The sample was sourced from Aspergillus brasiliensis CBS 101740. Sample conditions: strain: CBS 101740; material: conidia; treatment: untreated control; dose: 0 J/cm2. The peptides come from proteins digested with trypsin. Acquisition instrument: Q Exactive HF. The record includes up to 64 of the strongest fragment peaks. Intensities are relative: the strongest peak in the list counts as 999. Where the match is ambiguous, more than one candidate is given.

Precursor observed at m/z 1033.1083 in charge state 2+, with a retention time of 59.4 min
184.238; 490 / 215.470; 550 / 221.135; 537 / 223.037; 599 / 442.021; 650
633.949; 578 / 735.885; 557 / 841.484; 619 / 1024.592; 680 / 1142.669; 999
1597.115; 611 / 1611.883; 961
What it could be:
1. KLLVGQNGILSTPAASNLIR (0.60)
2. other (0.40)
Neutral mass: 2064.202 Da
Marked peaks: 1142.669 y_11; 1611.883 y_16; 1024.592 prec-NH3(2+); 841.484 y_8